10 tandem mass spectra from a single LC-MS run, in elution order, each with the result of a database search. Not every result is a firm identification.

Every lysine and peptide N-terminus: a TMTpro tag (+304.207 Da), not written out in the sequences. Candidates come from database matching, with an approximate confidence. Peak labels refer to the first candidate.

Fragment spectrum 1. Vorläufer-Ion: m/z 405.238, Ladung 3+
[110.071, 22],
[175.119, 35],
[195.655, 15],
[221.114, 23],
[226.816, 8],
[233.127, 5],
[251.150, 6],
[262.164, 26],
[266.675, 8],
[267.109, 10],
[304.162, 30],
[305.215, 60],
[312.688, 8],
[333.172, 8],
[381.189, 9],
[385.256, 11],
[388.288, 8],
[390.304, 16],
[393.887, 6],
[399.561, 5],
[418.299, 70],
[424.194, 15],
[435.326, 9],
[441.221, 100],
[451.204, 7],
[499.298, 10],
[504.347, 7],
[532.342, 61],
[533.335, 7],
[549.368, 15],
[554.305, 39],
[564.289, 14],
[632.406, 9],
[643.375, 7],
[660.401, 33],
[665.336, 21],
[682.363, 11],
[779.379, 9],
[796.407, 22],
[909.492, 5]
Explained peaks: y1 +R (175.119), y2 +E (304.162), y3 +H (441.221), y3++ (221.114), y4 +L (554.305), y5 +Q (682.363), y6 +N (796.407), b1 +L (418.299), b2 +N (532.342), b3 +Q (660.401), y3-NH3 (424.194), y5-NH3 (665.336), y5-NH3++ (333.172), y6-NH3 (779.379), b3-NH3 (643.375), a1 (390.304), a2 (504.347), a3 (632.406), p-NH3+++ (399.561), internal LH (251.150), internal HE (267.109), immonium H (110.071), cleaved tag (305.215)
Peptide matches:
* LNQLHER [99%]
Monoisotopic mass: 1212.6900 Da
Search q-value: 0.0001
Observed mass: 1212.692 Da

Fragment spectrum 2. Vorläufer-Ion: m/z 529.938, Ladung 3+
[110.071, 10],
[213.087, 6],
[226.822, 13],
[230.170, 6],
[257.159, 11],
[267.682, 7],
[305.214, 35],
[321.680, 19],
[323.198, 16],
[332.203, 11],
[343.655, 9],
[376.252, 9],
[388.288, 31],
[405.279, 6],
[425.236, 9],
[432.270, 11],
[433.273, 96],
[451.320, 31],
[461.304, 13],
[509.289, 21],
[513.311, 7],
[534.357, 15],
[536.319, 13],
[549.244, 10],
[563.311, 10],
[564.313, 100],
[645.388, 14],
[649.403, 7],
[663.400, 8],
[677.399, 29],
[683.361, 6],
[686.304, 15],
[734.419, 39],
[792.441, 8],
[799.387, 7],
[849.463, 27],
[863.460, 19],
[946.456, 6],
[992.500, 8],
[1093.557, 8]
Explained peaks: y4 (549.244), y5 +H (686.304), y5++ (343.655), y6 +L (799.387), y7 +F (946.456), b1 +A (376.252), b2 +H (513.311), b2++ (257.159), b3++ +E (321.680), immonium H (110.071), cleaved tag (305.214)
Peptide matches:
* AHEFLHEMNR [90%]
Monoisotopic mass: 1586.7948 Da
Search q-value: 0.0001
Observed mass: 1586.792 Da

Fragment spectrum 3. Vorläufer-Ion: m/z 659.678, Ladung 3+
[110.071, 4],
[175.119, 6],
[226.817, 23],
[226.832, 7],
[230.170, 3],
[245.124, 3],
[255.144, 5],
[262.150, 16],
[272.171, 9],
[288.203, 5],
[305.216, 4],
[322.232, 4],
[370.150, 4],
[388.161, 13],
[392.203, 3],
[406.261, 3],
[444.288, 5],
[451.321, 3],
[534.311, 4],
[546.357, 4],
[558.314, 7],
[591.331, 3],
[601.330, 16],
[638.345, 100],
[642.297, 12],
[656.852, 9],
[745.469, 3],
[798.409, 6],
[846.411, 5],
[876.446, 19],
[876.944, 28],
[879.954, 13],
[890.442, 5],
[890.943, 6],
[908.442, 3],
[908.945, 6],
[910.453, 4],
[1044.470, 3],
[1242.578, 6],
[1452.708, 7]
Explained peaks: y1 +R (175.119), y2 +S (262.150), y5 +PIE (601.330), y7 +NM (846.411), y2-NH3 (245.124), y11-CH4SO (1242.578), y13-CH4SO (1452.708), p-CH4SO+++ (638.345), cleaved tag (305.216)
Peptide matches:
* RPLPTM[+15.9949]DNMPIESR [60%]
* RPLPTMDNM[+15.9949]PIESR [25%]
Observed mass: 1976.012 Da

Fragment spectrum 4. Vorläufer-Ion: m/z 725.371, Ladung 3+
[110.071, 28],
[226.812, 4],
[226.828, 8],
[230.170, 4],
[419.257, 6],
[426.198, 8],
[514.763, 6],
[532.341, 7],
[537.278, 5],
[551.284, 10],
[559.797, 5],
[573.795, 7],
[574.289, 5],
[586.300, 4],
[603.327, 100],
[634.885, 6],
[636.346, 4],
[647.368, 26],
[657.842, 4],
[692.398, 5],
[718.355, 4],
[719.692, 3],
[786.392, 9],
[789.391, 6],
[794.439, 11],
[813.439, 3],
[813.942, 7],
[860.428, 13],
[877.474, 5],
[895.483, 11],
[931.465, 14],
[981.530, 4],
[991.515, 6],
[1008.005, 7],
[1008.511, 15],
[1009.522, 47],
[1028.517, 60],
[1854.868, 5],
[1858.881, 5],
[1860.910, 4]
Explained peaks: y5 (603.327), y6 +D (718.355), y7 +A (789.391), y8 +A (860.428), y9 +A (931.465), y10 +P (1028.517), y10++ (514.763), b1 +N (419.257), b2 +I (532.341), b3 +D (647.368), b4 +F (794.439), b5 +T (895.483), b6 +N (1009.522), b7++ +H (573.795), b9++ +PA (657.842), b12++ +AAD (786.392), y5-NH3 (586.300), y11-H2O++ (574.289), b5-H2O (877.474), b6-H2O (991.515), a6 (981.530), p-NH3+++ (719.692), internal PAAAD (426.198), immonium H (110.071)
Peptide matches:
* NIDFTNHPAAADPVTMR [99%]
Monoisotopic mass: 2173.0911 Da
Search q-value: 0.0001
Observed mass: 2173.091 Da

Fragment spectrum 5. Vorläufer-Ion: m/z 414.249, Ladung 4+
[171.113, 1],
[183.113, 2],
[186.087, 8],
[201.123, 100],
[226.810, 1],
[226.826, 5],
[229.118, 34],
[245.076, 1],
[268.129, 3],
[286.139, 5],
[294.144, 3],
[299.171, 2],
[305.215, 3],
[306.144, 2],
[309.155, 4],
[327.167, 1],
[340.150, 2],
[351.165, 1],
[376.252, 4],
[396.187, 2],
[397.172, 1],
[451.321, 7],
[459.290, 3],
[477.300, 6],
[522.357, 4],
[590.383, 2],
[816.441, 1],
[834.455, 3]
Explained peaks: y1 +K (451.321), y2 +A (522.357), b1 +A (376.252), b2 +T (477.300), b3 +L (590.383), b5 +ED (834.455), b2-H2O (459.290), b5-H2O (816.441), cleaved tag (305.215)
Peptide matches:
* ATLEDLGQAK [90%]
Monoisotopic mass: 1652.9594 Da
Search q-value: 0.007
Observed mass: 1652.967 Da

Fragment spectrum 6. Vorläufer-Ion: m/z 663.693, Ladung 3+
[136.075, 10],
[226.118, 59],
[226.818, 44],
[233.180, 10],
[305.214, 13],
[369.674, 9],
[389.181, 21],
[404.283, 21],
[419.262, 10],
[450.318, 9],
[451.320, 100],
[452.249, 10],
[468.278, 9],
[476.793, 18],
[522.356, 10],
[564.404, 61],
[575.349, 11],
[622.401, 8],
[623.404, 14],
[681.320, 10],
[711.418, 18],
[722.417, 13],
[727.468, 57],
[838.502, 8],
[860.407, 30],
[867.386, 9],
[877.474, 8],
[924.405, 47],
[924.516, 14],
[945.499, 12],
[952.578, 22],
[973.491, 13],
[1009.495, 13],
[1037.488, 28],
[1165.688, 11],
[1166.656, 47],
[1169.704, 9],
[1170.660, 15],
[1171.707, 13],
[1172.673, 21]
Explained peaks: y1 +K (451.320), y2 +I (564.404), y3 +Y (727.468), y5 +PQ (952.578), y5++ (476.793), b1 +M[+15.9949] (452.249), b3 +DN (681.320), b5 +GE (867.386), b6 +G (924.405), b7 +L (1037.488), y4-NH3 (838.502), y5-NH3++ (468.278), b6-CH4SO (860.407), b7-CH4SO (973.491), a7 (1009.495), internal PQ (226.118), internal PQY (389.181), immonium Y (136.075), cleaved tag (305.214)
Peptide matches:
* M[+15.9949]DNGEGLPQYIK [99%]
Monoisotopic mass: 1988.0534 Da
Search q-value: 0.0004
Observed mass: 1988.057 Da

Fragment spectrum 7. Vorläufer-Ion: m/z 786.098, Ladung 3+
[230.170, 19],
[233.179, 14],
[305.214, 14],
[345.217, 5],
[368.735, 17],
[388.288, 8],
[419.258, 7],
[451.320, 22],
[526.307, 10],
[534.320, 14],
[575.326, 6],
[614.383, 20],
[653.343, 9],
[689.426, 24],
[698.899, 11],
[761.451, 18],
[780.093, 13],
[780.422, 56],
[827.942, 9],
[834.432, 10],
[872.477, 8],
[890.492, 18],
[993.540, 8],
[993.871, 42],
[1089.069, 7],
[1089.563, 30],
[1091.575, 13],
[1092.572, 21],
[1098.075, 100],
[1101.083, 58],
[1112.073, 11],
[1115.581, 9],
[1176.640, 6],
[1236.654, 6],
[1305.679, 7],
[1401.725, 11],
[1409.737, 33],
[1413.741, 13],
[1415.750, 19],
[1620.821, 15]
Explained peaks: y3++ +KER (368.735), y6++ +LSD (526.307), y11++ (834.432), b3 +RLD (689.426), b3++ (345.217), b7 (1176.640), b8 +E (1305.679), b8++ (653.343), b11 +LSD (1620.821), b9-NH3 (1401.725), p-H2O+++ (780.093), p-NH3+++ (780.422), cleaved tag (305.214)
Peptide matches:
* RLDMLNEELSDKER [90%]
Monoisotopic mass: 2355.2713 Da
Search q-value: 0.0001
Observed mass: 2355.272 Da

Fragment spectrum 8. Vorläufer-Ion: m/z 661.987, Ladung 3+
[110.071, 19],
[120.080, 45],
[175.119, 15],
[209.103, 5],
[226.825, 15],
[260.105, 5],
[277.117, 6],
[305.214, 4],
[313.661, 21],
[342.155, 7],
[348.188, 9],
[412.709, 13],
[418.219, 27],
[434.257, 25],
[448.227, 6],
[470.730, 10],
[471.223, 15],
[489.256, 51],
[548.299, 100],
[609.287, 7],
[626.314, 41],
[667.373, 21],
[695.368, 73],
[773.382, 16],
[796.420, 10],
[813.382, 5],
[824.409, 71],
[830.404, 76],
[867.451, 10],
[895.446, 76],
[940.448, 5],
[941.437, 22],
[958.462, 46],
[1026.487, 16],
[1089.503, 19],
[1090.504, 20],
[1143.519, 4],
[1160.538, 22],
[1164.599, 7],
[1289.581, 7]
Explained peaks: y1 +R (175.119), y3 +GW (418.219), y4 +A (489.256), y5 +H (626.314), y5++ (313.661), y6 +F (773.382), y7 +G (830.404), y8 +Q (958.462), y9 +M (1089.503), y10 +A (1160.538), y11 +E (1289.581), b1 +E (434.257), b2 +N (548.299), b3 +F (695.368), b4 +E (824.409), b5 +A (895.446), b6 +M (1026.487), y5-NH3 (609.287), y7-NH3 (813.382), y8-NH3 (941.437), y8-NH3++ (471.223), y10-NH3 (1143.519), a3 (667.373), a5 (867.451), internal HA (209.103), internal MQ (260.105), internal FE (277.117), internal GFH (342.155), immonium H (110.071), immonium F (120.080), cleaved tag (305.214), y9 iso1 (1090.504)
Peptide matches:
* ENFEAMQGFHAGWR [99%]
Monoisotopic mass: 1982.9382 Da
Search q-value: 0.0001
Observed mass: 1982.939 Da

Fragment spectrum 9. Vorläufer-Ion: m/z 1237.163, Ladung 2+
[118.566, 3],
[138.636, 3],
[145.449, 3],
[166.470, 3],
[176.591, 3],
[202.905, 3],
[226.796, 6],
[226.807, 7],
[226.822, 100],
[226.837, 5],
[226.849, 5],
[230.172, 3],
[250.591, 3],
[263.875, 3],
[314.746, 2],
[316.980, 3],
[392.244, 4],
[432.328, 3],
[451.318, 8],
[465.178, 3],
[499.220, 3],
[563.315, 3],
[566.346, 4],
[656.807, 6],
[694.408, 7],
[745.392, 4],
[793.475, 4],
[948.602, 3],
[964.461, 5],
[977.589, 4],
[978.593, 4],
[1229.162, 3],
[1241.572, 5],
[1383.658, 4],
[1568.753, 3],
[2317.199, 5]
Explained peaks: y1 +K (451.318), y2 +D (566.346), y3 +Q (694.408), y4 +V (793.475), y6 +AL (977.589), b1 +S (392.244), b3 +GN (563.315), b7 (964.461), b9 +YN (1241.572), b11 +AA (1383.658), y6 iso1 (978.593)
Peptide matches:
* SGNANTDYNAAIALVQDK [99%]
Monoisotopic mass: 2472.3106 Da
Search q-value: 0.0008
Observed mass: 2472.311 Da

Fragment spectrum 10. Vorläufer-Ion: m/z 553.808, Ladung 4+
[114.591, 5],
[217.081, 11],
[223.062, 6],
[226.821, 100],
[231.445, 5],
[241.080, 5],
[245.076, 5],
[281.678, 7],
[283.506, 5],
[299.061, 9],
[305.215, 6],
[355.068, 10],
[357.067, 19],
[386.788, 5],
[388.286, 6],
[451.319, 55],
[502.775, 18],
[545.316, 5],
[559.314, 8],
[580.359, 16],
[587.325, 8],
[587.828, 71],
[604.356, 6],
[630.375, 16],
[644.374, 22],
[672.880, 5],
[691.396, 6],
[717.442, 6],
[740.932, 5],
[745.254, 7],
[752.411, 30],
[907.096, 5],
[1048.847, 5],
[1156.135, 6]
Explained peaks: y1 +K (451.319), y2 +E (580.359), b5++ (502.775), b6++ +L (559.314), b7++ +G (587.828), b8++ +L (644.374), b10++ +TD (752.411), y2-H2O++ (281.678), y3-H2O (691.396), internal TD (217.081), internal DE (245.076), cleaved tag (305.215)
Peptide matches:
* DRWLELGLTDEEK [99%]
Monoisotopic mass: 2211.2032 Da
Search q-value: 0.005
Observed mass: 2211.203 Da

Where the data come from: Proteins were proteolysed with trypsin. Spectra were acquired on Orbitrap Fusion Lumos.